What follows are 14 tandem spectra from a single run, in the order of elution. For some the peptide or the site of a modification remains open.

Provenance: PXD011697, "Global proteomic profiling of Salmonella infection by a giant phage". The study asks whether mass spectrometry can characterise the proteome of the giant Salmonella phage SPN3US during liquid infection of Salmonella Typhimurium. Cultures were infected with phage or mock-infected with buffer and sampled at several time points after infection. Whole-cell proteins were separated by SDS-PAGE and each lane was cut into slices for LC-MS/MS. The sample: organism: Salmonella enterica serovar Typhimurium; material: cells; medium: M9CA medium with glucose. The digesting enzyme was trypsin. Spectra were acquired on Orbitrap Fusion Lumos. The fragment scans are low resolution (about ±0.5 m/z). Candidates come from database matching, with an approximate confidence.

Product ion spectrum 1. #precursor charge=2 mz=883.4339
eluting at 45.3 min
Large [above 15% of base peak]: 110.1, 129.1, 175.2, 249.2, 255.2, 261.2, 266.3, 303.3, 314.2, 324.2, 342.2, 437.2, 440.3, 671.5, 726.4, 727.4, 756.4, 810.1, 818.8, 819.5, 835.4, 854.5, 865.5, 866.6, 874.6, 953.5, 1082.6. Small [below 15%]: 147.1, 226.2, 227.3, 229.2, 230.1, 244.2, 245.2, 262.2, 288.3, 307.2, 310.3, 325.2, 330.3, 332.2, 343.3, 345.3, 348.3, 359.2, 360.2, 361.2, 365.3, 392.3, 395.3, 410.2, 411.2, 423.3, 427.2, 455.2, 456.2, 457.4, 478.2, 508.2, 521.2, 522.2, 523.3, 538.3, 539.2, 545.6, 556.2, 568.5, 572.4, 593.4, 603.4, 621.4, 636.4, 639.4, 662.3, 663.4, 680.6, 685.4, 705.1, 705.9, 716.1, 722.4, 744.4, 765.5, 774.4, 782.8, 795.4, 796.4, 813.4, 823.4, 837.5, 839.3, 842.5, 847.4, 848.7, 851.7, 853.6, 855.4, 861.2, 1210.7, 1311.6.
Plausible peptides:
  (+26)-NNSLTQEVQSAQHQR | 90%
Calculated mass: 1764.8503 Da
Peak assignments: 874.6: precursor-H2O++, 854.5: y7, 342.2: b3, 324.2: b3-H2O, 726.4: y6, 953.5: y8, 1082.6: y9, 314.2: a3, 303.3: y2, 255.2: b2, 175.2: y1, 440.3: y3, 437.2: b4-H2O, 110.1: Imm-H, 756.4: y13++, 1311.6: y11, 1210.7: y10, 568.5: y4, 639.4: y5, 796.4: b7-NH3 or b14++, 539.2: b5-NH3, 455.2: b4, 556.2: b5, 813.4: b7, 538.3: b5-H2O, 795.4: b7-H2O, 855.4: y7 isotope

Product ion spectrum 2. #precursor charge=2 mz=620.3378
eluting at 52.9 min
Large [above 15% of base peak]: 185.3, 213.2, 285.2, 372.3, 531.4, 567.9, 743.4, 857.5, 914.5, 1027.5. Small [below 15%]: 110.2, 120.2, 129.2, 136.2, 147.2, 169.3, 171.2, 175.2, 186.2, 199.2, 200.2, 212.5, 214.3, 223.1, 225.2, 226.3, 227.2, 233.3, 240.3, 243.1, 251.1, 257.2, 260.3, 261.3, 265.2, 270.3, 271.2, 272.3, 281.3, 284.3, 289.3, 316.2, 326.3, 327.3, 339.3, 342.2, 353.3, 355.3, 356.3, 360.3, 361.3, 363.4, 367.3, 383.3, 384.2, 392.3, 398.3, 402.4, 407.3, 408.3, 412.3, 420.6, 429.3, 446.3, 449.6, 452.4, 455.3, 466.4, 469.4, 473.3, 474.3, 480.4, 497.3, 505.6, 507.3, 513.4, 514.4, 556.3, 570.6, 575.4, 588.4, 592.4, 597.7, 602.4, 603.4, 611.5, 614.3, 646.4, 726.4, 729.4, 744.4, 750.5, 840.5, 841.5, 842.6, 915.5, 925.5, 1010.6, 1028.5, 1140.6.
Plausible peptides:
  VLLGNPDEINR | 99%
Calculated mass: 1238.6619 Da
Peak assignments: 743.4: y6, 914.5: y8, 213.2: b2, 1027.5: y9, 185.3: a2, 531.4: y4, 857.5: y7, 372.3: y6++, 744.4: y6 isotope, 915.5: y8 isotope, 514.4: y9++ or y4-NH3, 326.3: b3, 611.5: precursor-H2O++, 1028.5: y9 isotope, 402.4: y3, 497.3: b5, 646.4: y5, 175.2: y1, 480.4: b5-NH3, 289.3: y2, 383.3: b4, 469.4: a5, 1140.6: y10, 840.5: y7-NH3, 355.3: a4, 726.4: y6-NH3, 1010.6: y9-NH3, 513.4: y4-H2O

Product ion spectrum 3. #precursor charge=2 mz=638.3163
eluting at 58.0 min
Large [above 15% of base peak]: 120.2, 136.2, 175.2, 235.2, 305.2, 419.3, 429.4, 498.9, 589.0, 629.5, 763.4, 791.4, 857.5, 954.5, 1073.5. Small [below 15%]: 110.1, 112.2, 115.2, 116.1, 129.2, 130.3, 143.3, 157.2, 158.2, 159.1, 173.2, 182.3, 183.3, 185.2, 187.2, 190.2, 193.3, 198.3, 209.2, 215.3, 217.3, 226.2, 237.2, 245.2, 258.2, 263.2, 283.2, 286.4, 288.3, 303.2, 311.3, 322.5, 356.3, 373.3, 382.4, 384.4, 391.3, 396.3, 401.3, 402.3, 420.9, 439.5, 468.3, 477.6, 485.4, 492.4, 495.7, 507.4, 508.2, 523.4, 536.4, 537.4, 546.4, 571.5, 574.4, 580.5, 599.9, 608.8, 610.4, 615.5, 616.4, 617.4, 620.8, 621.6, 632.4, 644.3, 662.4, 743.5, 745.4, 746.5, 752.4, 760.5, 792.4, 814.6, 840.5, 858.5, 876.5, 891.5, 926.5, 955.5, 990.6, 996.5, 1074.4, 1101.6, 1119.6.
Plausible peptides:
  (ac)-GYRPQFYFR | 85%
Calculated mass: 1274.6196 Da
Peak assignments: 857.5: y6, 629.5: precursor-H2O++, 175.2: y1, 235.2: a2, 136.2: Imm-Y, 419.3: b3, 589.0: y8++, 120.2: Imm-F, 954.5: b7, 791.4: b6, 429.4: y6++, 305.2: y2-NH3, 763.4: a6, 858.5: y6 isotope, 644.3: b5, 632.4: y4, 1101.6: b8, 996.5: y7-NH3, 926.5: a7, 158.2: y1-NH3, 245.2: b2-H2O, 263.2: b2, 760.5: y5, 402.3: b3-NH3, 485.4: y3, 391.3: a3, 840.5: y6-NH3, 157.2: y1-H2O, 468.3: y3-NH3, 792.4: b6 isotope, 401.3: b3-H2O, 955.5: b7 isotope

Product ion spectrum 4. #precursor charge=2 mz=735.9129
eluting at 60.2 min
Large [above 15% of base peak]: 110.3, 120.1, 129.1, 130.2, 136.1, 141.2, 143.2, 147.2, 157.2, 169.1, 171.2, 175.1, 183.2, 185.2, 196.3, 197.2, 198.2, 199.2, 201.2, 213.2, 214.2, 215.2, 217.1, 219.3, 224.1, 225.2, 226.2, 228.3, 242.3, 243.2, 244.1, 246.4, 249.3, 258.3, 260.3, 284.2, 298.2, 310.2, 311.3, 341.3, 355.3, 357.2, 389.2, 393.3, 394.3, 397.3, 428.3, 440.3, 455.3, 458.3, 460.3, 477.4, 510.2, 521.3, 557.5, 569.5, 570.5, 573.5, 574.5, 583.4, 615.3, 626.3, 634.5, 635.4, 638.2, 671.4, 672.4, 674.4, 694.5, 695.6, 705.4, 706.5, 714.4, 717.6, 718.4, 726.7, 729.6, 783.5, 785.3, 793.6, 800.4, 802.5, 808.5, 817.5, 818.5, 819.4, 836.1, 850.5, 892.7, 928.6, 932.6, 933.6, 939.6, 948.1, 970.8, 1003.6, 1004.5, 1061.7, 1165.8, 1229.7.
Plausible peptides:
  QLPAGANLALM(ox)VQK as its M+1 isotope | 95%
Calculated mass: 1468.8072 Da
Peak assignments: 214.2: a2, 129.1: y1-H2O, 932.6: y8, 147.2: y1, 242.3: b2, 1003.6: y9, 726.7: precursor-H2O++, 671.4: y13++, 521.3: y4 or b6-NH3, 225.2: b2-NH3, 635.4: b7-NH3, 311.3: a3, 705.4: y6, 357.2: y3-NH3, 393.3: b4-NH3, 224.1: b2-H2O, 634.5: y5, 258.3: y2-NH3, 933.6: y8 isotope, 1004.5: y9 isotope

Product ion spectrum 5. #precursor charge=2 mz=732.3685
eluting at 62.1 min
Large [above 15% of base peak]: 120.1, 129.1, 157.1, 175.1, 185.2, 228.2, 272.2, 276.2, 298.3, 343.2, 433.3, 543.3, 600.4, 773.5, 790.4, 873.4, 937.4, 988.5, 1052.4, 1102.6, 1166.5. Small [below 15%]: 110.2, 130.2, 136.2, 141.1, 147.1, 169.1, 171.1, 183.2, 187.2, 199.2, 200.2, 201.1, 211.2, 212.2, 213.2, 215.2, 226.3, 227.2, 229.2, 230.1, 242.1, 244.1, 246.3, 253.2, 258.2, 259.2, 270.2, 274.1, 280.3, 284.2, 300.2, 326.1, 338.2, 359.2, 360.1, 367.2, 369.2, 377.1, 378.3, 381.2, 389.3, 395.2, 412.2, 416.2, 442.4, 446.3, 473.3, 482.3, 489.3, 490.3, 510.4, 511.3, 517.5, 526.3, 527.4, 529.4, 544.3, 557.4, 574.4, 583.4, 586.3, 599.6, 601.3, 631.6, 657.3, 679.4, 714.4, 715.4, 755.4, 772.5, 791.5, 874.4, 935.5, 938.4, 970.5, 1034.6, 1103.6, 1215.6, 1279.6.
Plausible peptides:
  ALLNDM(ox)W(kyn)GPGLTR | 90%
Calculated mass: 1462.7238 Da
Peak assignments: 600.4: y6, 185.2: b2, 157.1: a2 or y1-H2O, 543.3: y5, 276.2: y2, 790.4: y7, 175.1: y1, 1166.5: y10, 773.5: y7-NH3, 1052.4: y9, 937.4: y8, 298.3: b3, 446.3: y4, 772.5: y7-H2O, 601.3: y6 isotope, 389.3: y3, 526.3: y5-NH3, 544.3: y5 isotope, 1279.6: y11, 412.2: b4, 258.2: y2-H2O, 657.3: b6-NH3, 270.2: a3, 280.3: b3-H2O, 510.4: b5-NH3, 395.2: b4-NH3, 791.5: y7 isotope, 938.4: y8 isotope

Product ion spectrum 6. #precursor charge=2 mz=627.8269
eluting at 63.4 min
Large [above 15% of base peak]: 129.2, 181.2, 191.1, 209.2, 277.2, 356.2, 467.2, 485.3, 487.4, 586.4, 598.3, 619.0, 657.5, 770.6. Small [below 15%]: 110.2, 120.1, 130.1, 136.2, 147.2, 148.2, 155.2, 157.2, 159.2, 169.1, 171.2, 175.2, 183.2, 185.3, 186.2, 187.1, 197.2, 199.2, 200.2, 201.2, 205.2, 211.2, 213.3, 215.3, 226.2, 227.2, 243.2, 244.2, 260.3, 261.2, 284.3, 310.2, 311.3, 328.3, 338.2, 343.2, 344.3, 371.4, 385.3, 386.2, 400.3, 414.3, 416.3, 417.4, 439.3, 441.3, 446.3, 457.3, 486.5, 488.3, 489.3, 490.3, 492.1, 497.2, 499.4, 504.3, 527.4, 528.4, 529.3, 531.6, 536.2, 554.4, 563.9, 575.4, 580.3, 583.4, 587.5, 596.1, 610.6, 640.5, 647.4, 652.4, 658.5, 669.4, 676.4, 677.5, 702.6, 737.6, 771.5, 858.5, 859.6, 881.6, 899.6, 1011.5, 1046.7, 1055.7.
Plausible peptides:
  EGFELAVSRPK with a sodium ion in place of a proton (+21.982 Da); the site is not settled | 90%
Peak assignments: 657.5: y6, 209.2: b2, 586.4: y5, 485.3: b4, 770.6: y7, 356.2: b3, 487.4: y4, 129.2: y1-H2O, 191.1: b2-H2O, 467.2: b4-H2O, 619.0: precursor-H2O++, 181.2: a2, 598.3: b5, 244.2: y2, 120.1: Imm-F, 147.2: y1, 1046.7: y9, 457.3: a4, 486.5: b4 isotope, 658.5: y6 isotope, 1011.5: b9, 338.2: b3-H2O, 580.3: b5-H2O, 227.2: y2-NH3, 669.4: b6, 328.3: a3, 488.3: y4 isotope, 899.6: y8, 400.3: y3, 226.2: y2-H2O, 640.5: y6-NH3, 771.5: y7 isotope, 881.6: y8-H2O, 587.5: y5 isotope

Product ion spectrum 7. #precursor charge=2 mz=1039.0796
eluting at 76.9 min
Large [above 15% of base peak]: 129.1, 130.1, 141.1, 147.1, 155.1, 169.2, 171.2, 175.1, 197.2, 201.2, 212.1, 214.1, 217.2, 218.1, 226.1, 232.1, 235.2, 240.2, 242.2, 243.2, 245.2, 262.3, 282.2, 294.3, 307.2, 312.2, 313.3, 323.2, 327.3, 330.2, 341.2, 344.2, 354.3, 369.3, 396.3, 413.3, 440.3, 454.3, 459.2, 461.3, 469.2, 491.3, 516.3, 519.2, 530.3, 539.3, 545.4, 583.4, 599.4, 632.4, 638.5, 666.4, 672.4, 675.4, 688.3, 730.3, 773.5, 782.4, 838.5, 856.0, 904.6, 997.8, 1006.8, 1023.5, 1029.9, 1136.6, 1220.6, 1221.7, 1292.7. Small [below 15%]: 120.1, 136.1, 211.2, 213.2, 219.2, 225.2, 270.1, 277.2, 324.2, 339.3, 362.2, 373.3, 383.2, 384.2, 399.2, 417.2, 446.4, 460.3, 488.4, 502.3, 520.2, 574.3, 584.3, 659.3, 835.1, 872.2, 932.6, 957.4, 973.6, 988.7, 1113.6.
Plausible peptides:
  IGVPFVDGGVIK(cam)AEVVAHGR | 75%
Peak assignments: 904.6: y17++, 175.1: y1, 440.3: y4, 242.2: a3, 1136.6: y10, 1029.9: precursor-H2O++, 838.5: y8, 1023.5: y9, 1221.7: b12-H2O, 539.3: y5, 856.0: y16++, 369.3: y3, 782.4: y15++, 1292.7: y12 or b13-H2O, 675.4: y13++, 214.1: y2-H2O, 171.2: b2, 232.1: y2, 270.1: b3, 120.1: Imm-F

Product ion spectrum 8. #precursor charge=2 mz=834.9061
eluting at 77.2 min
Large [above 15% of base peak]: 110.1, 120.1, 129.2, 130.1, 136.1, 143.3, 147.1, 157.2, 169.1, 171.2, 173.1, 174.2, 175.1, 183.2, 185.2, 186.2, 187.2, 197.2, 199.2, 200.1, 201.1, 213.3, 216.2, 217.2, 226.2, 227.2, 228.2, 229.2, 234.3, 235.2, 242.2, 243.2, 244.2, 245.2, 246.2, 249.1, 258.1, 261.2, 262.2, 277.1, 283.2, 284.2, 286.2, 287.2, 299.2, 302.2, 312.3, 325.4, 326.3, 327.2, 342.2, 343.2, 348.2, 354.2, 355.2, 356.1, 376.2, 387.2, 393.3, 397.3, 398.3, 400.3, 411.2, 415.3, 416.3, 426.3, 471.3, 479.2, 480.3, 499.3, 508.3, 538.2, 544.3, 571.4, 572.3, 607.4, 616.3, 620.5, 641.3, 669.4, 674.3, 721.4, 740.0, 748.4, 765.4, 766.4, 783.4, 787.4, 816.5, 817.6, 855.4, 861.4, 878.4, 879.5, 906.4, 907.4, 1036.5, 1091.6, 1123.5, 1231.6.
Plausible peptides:
  VLYAMNVLGNDW(diox)NK | 90%
Calculated mass: 1667.7977 Da
Peak assignments: 129.2: y1-H2O, 213.3: b2, 136.1: Imm-Y, 765.4: y6, 185.2: a2, 878.4: y7, 147.1: y1, 376.2: b3, 861.4: y7-NH3, 243.2: y2-H2O, 479.2: y3, 1091.6: y9, 879.5: y7 isotope, 766.4: y6 isotope, 261.2: y2, 348.2: a3, 674.3: b6-H2O, 748.4: y6-NH3

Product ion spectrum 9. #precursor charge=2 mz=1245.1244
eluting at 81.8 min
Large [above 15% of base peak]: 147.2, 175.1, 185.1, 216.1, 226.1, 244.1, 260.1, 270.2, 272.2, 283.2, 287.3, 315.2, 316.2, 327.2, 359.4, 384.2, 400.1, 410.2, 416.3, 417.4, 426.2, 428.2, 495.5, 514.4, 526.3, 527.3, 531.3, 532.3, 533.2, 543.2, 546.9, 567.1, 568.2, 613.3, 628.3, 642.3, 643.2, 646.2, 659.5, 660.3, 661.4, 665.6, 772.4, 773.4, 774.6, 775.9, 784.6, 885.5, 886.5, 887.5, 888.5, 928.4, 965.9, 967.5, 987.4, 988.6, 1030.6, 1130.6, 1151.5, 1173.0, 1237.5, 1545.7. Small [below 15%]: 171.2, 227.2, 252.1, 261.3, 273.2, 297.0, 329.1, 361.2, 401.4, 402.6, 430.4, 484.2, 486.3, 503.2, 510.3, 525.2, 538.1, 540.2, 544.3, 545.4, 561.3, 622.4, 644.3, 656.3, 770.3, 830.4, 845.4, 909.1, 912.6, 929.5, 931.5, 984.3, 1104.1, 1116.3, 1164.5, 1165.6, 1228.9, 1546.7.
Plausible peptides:
  GSVAIDDEGTPGQYNVLIEN(deam)GVLK | 95%
Calculated mass: 2488.2333 Da
Peak assignments: 315.2: b4, 660.3: y6, 226.1: b3-H2O, 773.4: y7, 531.3: y5, 416.3: y4, 886.5: y8, 260.1: y2, 661.4: y6 isotope, 147.2: y1, 428.2: b5, 887.5: y8 isotope, 244.1: b3, 1173.0: y22++, 543.2: b6, 410.2: b5-H2O, 216.1: a3, 525.2: b6-H2O

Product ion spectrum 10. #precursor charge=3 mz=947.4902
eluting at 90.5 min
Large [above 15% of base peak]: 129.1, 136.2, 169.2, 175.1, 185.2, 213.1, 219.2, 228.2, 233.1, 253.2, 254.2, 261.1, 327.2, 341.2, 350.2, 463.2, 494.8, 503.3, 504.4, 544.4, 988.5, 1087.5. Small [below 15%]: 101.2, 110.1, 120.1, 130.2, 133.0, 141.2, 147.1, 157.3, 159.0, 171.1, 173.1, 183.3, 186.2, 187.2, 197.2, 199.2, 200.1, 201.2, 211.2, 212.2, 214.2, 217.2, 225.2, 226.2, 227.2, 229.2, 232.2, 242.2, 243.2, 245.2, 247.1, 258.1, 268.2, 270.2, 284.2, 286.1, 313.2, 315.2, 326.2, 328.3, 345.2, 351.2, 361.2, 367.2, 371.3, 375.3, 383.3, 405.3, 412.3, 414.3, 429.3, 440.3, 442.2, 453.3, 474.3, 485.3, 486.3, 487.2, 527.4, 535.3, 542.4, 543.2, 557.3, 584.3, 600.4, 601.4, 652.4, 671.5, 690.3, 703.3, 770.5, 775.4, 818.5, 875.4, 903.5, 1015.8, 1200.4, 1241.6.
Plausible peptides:
  QALMGVM(ox)AVALVAGMSAKSFADEGLLNK as its M+2 isotope | 25%
  QALM(ox)GVMAVALVAGMSAKSFADEGLLNK as its M+2 isotope | 25%
Too few site-determining ions to place the modification firmly.
Peak assignments (best match): 261.1: y2, 544.4: y5, 494.8: b10++, 129.1: y1-H2O, 988.5: b10, 120.1: Imm-F, 200.1: b2, 818.5: b8, 147.1: y1, 600.4: b6, 313.2: b3, 770.5: y7-H2O, 487.2: y4, 101.2: a1, 775.4: y15-H2O++

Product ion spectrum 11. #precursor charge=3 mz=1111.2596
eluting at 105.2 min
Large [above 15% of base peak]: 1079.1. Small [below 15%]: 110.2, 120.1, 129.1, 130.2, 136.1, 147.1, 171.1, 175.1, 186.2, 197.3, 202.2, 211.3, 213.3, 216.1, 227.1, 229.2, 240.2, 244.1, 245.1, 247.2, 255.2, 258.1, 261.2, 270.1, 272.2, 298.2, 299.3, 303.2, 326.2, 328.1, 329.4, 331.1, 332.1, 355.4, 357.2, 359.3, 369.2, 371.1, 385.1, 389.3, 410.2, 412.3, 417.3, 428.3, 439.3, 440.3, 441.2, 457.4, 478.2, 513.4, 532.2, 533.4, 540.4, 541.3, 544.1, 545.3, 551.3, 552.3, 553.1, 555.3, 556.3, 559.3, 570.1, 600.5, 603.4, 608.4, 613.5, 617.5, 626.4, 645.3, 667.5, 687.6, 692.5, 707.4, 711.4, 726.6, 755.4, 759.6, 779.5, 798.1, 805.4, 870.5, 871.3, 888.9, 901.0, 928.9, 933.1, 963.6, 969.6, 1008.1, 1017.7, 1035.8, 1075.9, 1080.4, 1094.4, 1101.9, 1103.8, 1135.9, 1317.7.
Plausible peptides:
  EKANSNIC(cam)TSQVLLANIASLYAVYHGPVGLK as its M+1 isotope | 75%
Peak assignments: 136.1: Imm-Y, 870.5: y8, 329.4: b3, 513.4: y5, 258.1: b2, 871.3: y8 isotope, 110.2: Imm-H, 147.1: y1, 969.6: y9

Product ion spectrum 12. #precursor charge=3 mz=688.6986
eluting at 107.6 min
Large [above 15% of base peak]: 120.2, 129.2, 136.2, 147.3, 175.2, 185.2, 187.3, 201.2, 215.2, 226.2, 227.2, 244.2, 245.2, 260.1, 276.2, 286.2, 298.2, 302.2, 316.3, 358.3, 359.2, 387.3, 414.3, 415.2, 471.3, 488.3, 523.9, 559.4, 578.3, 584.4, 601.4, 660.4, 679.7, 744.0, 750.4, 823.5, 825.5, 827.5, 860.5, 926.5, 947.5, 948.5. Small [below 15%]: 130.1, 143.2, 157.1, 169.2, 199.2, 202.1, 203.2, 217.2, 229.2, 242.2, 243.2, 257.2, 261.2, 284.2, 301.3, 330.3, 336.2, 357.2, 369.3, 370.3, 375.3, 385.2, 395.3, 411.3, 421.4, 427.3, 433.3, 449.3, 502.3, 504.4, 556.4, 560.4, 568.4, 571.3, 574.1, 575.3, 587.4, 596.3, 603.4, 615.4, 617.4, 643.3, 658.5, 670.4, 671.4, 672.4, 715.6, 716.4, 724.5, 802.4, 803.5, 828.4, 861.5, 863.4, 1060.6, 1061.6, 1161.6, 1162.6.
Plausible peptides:
  FN(-nh3)GLYGDIFKVPEPFIPK | 70%
Peak assignments: 244.2: y2, 827.5: y7, 415.2: b4, 302.2: b3, 129.2: y1-H2O, 601.4: y5, 825.5: y14++, 744.0: y13++, 584.4: y5-NH3, 136.2: Imm-Y, 226.2: y2-H2O, 926.5: y8, 750.4: b7, 147.3: y1, 578.3: b5, 217.2: a2, 284.2: b3-H2O, 357.2: y3, 863.4: b8, 504.4: y4, 828.4: y7 isotope, 715.6: y12++, 617.4: b6-H2O

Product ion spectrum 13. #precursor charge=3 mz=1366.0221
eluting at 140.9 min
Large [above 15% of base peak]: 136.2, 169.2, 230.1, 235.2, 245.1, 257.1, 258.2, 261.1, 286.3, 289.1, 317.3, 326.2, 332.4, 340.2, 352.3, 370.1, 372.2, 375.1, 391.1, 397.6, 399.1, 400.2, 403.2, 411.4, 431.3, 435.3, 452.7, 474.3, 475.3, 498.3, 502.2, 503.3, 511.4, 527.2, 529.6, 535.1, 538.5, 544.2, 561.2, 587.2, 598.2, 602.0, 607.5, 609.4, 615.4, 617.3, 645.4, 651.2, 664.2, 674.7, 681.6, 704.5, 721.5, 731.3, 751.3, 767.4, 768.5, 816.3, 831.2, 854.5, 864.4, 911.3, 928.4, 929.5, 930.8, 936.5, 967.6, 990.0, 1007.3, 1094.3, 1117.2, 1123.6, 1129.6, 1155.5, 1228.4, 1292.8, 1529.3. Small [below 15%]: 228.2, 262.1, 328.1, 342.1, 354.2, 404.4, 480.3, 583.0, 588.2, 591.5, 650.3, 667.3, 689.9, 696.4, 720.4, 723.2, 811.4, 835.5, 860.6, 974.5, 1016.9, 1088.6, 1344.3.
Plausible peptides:
  VFIALHGRGGEDGTLQGLLDLIGMPYTGSGVM(ox)ASAISMDK as its M+2 isotope | 30%
  VFIALHGRGGEDGTLQGLLDLIGM(ox)PYTGSGVMASAISMDK as its M+2 isotope | 15%
  APYAVIGDATEEQHLSLHDNHFDNQPIDLPLDVLLGK as its M+1 isotope | 10%
Peak assignments (best match): 403.2: a4, 136.2: Imm-Y, 664.2: y6, 431.3: b4, 332.4: a3, 245.1: y2-NH3, 681.6: b6, 751.3: y7, 544.2: b5, 480.3: y4, 720.4: b7-H2O

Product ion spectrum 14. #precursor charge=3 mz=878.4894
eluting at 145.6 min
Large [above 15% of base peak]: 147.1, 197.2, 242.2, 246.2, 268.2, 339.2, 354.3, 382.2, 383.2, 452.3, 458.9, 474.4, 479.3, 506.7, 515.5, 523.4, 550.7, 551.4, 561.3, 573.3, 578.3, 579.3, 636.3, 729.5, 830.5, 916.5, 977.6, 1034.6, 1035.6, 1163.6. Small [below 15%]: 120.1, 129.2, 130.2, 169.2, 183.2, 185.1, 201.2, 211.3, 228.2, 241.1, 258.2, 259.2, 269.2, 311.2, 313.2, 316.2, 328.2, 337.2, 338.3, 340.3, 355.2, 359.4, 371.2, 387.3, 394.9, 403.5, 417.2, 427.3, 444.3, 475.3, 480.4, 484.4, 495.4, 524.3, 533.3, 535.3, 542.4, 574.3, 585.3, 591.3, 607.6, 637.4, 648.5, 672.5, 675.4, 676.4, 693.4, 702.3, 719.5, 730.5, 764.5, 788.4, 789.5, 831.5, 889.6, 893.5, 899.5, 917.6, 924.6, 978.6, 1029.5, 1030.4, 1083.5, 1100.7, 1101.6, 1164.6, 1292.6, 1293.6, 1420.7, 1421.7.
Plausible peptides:
  (+26)-LGANPVPLQLAIGAEEGFTGVVDLVK | 85%
Calculated mass: 2632.4476 Da
Peak assignments: 382.2: b4, 515.5: b10++, 578.3: b6, 479.3: b5, 458.9: b9++, 1034.6: y10, 729.5: y7, 830.5: y8, 636.3: b13++, 474.4: y4, 573.3: y5, 916.5: b9, 1035.6: y10 isotope, 147.1: y1, 579.3: b6 isotope, 1163.6: y11, 197.2: b2, 561.3: b6-NH3, 268.2: b3, 383.2: b4 isotope, 354.3: a4, 977.6: y9, 246.2: y2, 1029.5: b10, 359.4: y3, 831.5: y8 isotope, 730.5: y7 isotope, 1164.6: y11 isotope, 1420.7: y14, 169.2: a2, 917.6: b9 isotope, 672.5: y6, 130.2: y1-NH3, 1421.7: y14 isotope, 480.4: b5 isotope, 1292.6: y12, 978.6: y9 isotope, 1100.7: b11, 129.2: y1-H2O, 120.1: Imm-F, 1101.6: b11 isotope, 228.2: y2-H2O, 788.4: b8, 1293.6: y12 isotope, 475.3: y4 isotope, 574.3: y5 isotope, 1030.4: b10 isotope, 675.4: b7, 893.5: b18-H2O++, 899.5: b9-NH3